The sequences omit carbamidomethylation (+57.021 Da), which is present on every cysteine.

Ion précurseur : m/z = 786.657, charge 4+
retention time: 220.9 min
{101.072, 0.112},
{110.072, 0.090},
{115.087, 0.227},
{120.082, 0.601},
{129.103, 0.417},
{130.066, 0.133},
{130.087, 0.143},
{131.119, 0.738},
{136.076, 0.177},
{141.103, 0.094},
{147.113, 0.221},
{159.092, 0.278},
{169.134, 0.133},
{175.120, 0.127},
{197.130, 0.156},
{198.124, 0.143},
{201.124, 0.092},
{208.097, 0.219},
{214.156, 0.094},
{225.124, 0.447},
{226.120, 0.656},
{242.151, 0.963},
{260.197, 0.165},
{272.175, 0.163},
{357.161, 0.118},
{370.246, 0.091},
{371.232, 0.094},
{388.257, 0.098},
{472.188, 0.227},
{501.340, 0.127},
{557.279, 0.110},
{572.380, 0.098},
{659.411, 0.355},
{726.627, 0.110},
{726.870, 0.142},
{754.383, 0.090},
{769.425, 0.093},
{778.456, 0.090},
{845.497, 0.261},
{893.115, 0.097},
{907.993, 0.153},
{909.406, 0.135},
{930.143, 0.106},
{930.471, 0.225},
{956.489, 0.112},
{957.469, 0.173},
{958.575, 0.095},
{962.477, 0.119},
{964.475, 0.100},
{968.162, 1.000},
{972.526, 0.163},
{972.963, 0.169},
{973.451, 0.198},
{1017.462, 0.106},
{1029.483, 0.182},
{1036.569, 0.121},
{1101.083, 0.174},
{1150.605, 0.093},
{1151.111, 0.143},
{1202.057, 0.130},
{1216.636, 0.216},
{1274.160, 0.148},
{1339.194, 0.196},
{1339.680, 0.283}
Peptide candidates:
#1 IQPQMDMVEKESGDREALQLWSALQLK (99%)
PTMs: none
Monoisotopic mass: 3142.5791 Da
Measured neutral mass: 3142.599 Da
Ions assigned:
{101.072, 0.112} (Imm-Q),
{110.072, 0.090} (?),
{115.087, 0.227} (?),
{120.082, 0.601} (?),
{129.103, 0.417} (y1-H2O),
{130.066, 0.133} (?),
{130.087, 0.143} (y1-NH3),
{131.119, 0.738} (?),
{136.076, 0.177} (?),
{141.103, 0.094} (?),
{147.113, 0.221} (y1),
{159.092, 0.278} (Imm-W),
{169.134, 0.133} (?),
{175.120, 0.127} (?),
{197.130, 0.156} (?),
{198.124, 0.143} (internal QP-CO),
{201.124, 0.092} (?),
{208.097, 0.219} (?),
{214.156, 0.094} (a2),
{225.124, 0.447} (b2-NH3),
{226.120, 0.656} (internal QP),
{242.151, 0.963} (b2),
{260.197, 0.165} (y2),
{272.175, 0.163} (?),
{357.161, 0.118} (internal PQM),
{370.246, 0.091} (y3-H2O),
{371.232, 0.094} (y3-NH3),
{388.257, 0.098} (y3),
{472.188, 0.227} (internal PQMD),
{501.340, 0.127} (y4),
{557.279, 0.110} (?),
{572.380, 0.098} (y5),
{659.411, 0.355} (y6),
{726.627, 0.110} (?),
{726.870, 0.142} (?),
{754.383, 0.090} (?),
{769.425, 0.093} (?),
{778.456, 0.090} (y13(2+)),
{845.497, 0.261} (y7),
{893.115, 0.097} (y23(3+)),
{907.993, 0.153} (y16(2+)),
{909.406, 0.135} (?),
{930.143, 0.106} (?),
{930.471, 0.225} (?),
{956.489, 0.112} (?),
{957.469, 0.173} (?),
{958.575, 0.095} (y8),
{962.477, 0.119} (?),
{964.475, 0.100} (?),
{968.162, 1.000} (y25(3+)),
{972.526, 0.163} (y17(2+)),
{972.963, 0.169} (?),
{973.451, 0.198} (?),
{1017.462, 0.106} (?),
{1029.483, 0.182} (b18(2+)),
{1036.569, 0.121} (y18(2+)),
{1101.083, 0.174} (y19(2+)),
{1150.605, 0.093} (y20(2+)),
{1151.111, 0.143} (y20(2+) iso1),
{1202.057, 0.130} (?),
{1216.636, 0.216} (?),
{1274.160, 0.148} (?),
{1339.194, 0.196} (y23(2+)),
{1339.680, 0.283} (?)

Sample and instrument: The specimen is from Homo sapiens. Peptides were produced with trypsin as the protease. The spectra were recorded with HCD fragmentation.